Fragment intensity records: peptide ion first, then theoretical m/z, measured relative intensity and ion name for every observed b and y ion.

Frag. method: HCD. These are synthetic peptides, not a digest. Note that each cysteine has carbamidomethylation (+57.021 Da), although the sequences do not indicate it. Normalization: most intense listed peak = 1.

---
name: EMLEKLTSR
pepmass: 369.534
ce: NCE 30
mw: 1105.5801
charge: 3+
x: [175.119,261.090,262.151,302.692,363.199,367.214,423.756,476.283,489.276,604.378,733.420,846.504]
i: [0.35,0.01,0.31,0.31,0.94,0.17,0.31,1.00,0.02,0.49,0.23,0.03]
ann: ["y1","b2","y2","y5++","y3","y6++","y7++","y4","y8++","y5","y6","y7"]

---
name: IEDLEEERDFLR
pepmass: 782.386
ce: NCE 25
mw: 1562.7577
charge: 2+
x: [175.119,243.134,288.203,358.161,418.225,435.271,471.245,482.746,547.267,550.298,600.288,603.809,661.323,695.330,706.399,725.844,729.330,835.442,858.373,1014.474,1129.501,1276.569,1389.653]
i: [0.25,0.06,0.01,0.09,0.08,0.49,0.02,0.13,0.02,0.04,0.04,1.00,0.50,0.01,0.09,0.04,0.02,0.05,0.03,0.02,0.39,0.03,0.13]
ann: ["y1","b2","y2","b3","y6++","y3","b4","y7++","y8++","y4","b5","y9++","y10++","b11++","y5","y11++","b6","y6","b7","b8","b9","b10","b11"]

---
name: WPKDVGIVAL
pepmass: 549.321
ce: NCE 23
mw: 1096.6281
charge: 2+
x: [132.102,203.139,284.139,302.207,398.721,448.255,456.282,483.774,527.261,626.330,683.351,796.435,814.503,895.504,911.556,966.541]
i: [0.18,0.83,0.02,0.16,0.11,0.61,0.02,0.71,0.01,0.03,0.04,0.66,0.03,1.00,0.10,0.26]
ann: ["y1","y2","b2","y3","b7++","b8++","y9++","b9++","b4","b5","b6","b7","y8","b8","y9","b9"]

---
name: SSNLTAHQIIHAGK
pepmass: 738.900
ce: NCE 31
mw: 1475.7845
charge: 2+
x: [147.113,175.071,204.134,275.171,289.114,402.198,412.230,525.314,538.304,594.846,601.817,637.336,638.398,651.867,711.342,766.457,839.401,903.516,952.485,974.553,1065.569,1075.601,1202.628]
i: [0.36,0.09,0.47,1.00,0.57,0.13,0.81,0.46,0.12,0.16,0.28,0.29,0.46,0.13,0.33,0.40,0.51,0.96,0.62,0.75,0.86,0.79,0.26]
ann: ["y1","b2","y2","y3","b3","b4","y4","y5","y10++","y11++","b11++","b12++","y6","y12++","b7","y7","b8","y8","b9","y9","b10","y10","b11"]

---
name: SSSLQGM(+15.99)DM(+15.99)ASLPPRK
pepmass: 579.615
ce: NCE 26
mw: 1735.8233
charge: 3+
x: [147.113,175.071,249.163,262.103,375.187,400.267,458.258,497.319,503.246,515.771,589.289,610.404,617.800,681.829,697.436,738.371,768.473,781.887,795.866,825.403,915.508,1234.592]
i: [0.06,0.15,0.08,0.08,0.06,0.02,0.02,0.65,0.07,0.05,0.08,0.10,1.00,0.72,0.09,0.31,0.03,0.47,0.02,0.09,0.06,0.02]
ann: ["y1","b2","y4++","b3","b4","y3","y8++","y4","b5","y9++","y10++","y5","y11++","y12++","y6","y13++","y7","y14++","b15++","y15++","y8","y11"]

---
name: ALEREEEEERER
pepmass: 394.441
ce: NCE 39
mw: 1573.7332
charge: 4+
x: [175.119,185.128,230.635,295.156,304.162,359.678,421.197,424.199,429.204,460.263,464.211,488.720,501.906,553.241,589.305]
i: [0.77,0.09,0.35,1.00,0.49,0.26,0.24,0.23,0.03,0.03,0.33,0.22,0.26,0.37,0.03]
ann: ["y1","b2","y3++","y4++","y2","y5++","y9+++","y6++","b7++","y3","y10+++","y7++","y11+++","y8++","y4"]

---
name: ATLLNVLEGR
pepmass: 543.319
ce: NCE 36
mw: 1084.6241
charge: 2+
x: [173.092,175.119,232.140,286.176,361.183,399.260,474.267,573.336,687.378,800.462,913.547,1014.594]
i: [0.15,0.06,0.27,0.07,0.15,0.02,0.42,0.27,1.00,0.63,0.24,0.02]
ann: ["b2","y1","y2","b3","y3","b4","y4","y5","y6","y7","y8","y9"]

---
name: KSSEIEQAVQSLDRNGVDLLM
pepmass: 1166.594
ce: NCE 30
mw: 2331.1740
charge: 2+
x: [432.209,545.293,674.336,802.394,843.426,871.937,873.431,917.487,921.471,972.500,978.985,1032.514,1035.527,1092.069,1100.558,1102.547,1145.598,1232.630,1360.689,1459.757,1530.794]
i: [0.09,0.12,0.15,0.13,0.06,0.06,0.20,0.19,0.25,0.22,0.86,0.12,0.57,1.00,0.11,0.12,0.06,0.18,0.10,0.08,0.07]
ann: ["b4","b5","b6","b7","b15++","b16++","b8","y8","b17++","b9","b18++","y9","b19++","b20++","b10","y20++","y10","y11","y12","y13","y14"]

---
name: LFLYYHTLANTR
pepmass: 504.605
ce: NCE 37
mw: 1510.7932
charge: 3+
x: [175.119,261.160,276.167,374.244,390.210,406.722,461.247,488.254,569.786,574.331,626.328,675.378,699.862,812.437,975.501,1138.564]
i: [0.13,0.37,0.05,0.01,0.06,0.38,0.24,0.11,0.07,0.43,0.07,1.00,0.02,0.56,0.33,0.12]
ann: ["y1","b2","y2","b3","y3","y7++","y4","y8++","y9++","y5","y10++","y6","y11++","y7","y8","y9"]

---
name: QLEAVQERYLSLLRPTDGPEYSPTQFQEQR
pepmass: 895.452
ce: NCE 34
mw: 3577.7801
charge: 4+
x: [175.119,242.150,303.178,371.193,432.220,468.730,517.257,560.279,560.773,707.347,820.424,835.406,850.478,927.803,936.453,949.528,1007.042,1013.504,1033.506,1046.526,1070.206,1113.220,1117.564,1120.538,1148.600,1175.077,1230.132,1230.648,1231.619,1273.648,1283.601,1566.718]
i: [0.20,0.09,0.29,0.06,0.14,0.03,0.34,0.22,0.04,0.49,0.03,0.33,0.06,0.05,0.37,0.06,0.34,0.05,1.00,0.05,0.11,0.25,0.05,0.26,0.34,0.06,0.09,0.13,0.07,0.09,0.09,0.08]
ann: ["y1","b2","y2","b3","y3","y7++","y8++","y4","y9++","y5","b21+++","y6","b14++","y23+++","y7","b16++","b17++","y25+++","y8","y26+++","y27+++","y28+++","b9","y9","b20++","y20++","b21++","b10","y21++","b22++","y10","y13"]

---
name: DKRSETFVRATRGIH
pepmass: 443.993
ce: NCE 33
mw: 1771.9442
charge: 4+
x: [156.077,308.656,352.874,386.556,400.230,431.230,455.272,458.581,483.264,502.271,510.615,528.807,539.966,553.313,579.331,616.305,687.368]
i: [1.00,0.06,0.06,0.59,0.12,0.12,0.24,0.12,0.12,0.29,0.41,0.35,0.18,0.18,0.35,0.12,0.12]
ann: ["y1","b5++","y9+++","y10+++","b3","b11+++","y8++","y12+++","b12+++","b13+++","y13+++","y9++","b14+++","y14+++","y10++","b5","y12++"]